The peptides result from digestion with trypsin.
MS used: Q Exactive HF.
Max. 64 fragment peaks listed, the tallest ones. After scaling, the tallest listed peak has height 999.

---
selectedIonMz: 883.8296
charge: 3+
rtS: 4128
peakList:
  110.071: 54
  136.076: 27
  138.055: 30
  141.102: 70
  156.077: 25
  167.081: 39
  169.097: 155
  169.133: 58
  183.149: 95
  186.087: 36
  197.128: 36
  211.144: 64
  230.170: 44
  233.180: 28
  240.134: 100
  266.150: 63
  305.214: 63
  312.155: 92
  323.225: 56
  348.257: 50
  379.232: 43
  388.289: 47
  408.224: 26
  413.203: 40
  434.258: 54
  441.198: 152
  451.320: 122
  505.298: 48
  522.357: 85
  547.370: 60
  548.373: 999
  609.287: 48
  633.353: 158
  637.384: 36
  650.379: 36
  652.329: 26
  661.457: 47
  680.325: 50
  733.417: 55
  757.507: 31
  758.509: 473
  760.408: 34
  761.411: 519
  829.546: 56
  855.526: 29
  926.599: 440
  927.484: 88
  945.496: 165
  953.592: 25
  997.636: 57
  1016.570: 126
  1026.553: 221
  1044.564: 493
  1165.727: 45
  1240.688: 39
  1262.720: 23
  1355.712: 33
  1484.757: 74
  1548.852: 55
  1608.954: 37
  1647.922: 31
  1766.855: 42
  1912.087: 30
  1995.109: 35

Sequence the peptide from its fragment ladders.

The precursor, m/z 883.8296 with charge state 3+, has neutral mass 2648.467 Da.

Here is the y series, read from the C-terminus and starting from water plus a proton (19.018):
y1 451.320: +432.302 = K(+304.21)
y2 548.373: +97.053 = P
y3 661.457: +113.084 = L/I
y4 758.509: +97.052 = P
y5 829.546: +71.037 = A
y6 926.599: +97.053 = P
y7 997.636: +71.037 = A
y9 1165.727: +168.091 = a gap (could be A + P, in either order)
Between the last y ion and the whole peptide (MH+): 1483.75 = a gap (residues unknown)

Starting from a proton (1.007), the b series reads from the N-terminus:
b1 434.258: +433.251 = E with the terminal +304.21
b2 505.298: +71.040 = A
b3 633.353: +128.055 = Q
b4 761.411: +128.058 = Q
b6 945.496: +184.085 = a gap (could be P + S, in either order)
b7 1044.564: +99.068 = V
b9 1240.688: +196.124 = a gap (could be P + V, in either order)
b10 1355.712: +115.024 = D
b11 1484.757: +129.045 = E

These singly charged ions give only part of the sequence: [+304.2071]-EAQQ[gap 184.085]V[gap 196.124]DE[gap 168.091]APAPLPK[+304.2071]. L = Leu or Ile.

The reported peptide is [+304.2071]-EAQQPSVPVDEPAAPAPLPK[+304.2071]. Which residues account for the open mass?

184.085 Da is PS, whose residues add up to 184.085.
196.124 Da is PV, whose residues add up to 196.121.
168.091 Da is PA, whose residues add up to 168.090.
Calculated mass 2648.467 Da; observed 2648.467 Da.

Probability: 99%
Matched peaks: [(548.373, "y2"), (761.411, "b4"), (1044.564, "b7"), (758.509, "y4"), (926.599, "y6"), (1026.553, "b7-H2O"), (945.496, "b6"), (633.353, "b3"), (169.097, "internal-PA"), (441.198, "internal-PVDE"), (1016.570, "a7"), (451.320, "y1"), (240.134, "internal-PAA"), (183.149, "internal-PL-CO"), (312.155, "internal-PVD"), (927.484, "b6-H2O"), (1484.757, "b11"), (141.102, "internal-PA-CO"), (211.144, "internal-PL"), (266.150, "internal-PAP"), (305.214, "cleaved tag"), (169.133, "internal-VP-CO"), (997.636, "y7"), (829.546, "y5"), (733.417, "a4"), (434.258, "b1"), (505.298, "b2"), (609.287, "internal-PVDEPA"), (661.457, "y3"), (1165.727, "y9"), (379.232, "internal-PAPL"), (1240.688, "b9"), (197.128, "internal-VP"), (1355.712, "b10"), (408.224, "internal-PAAPA")]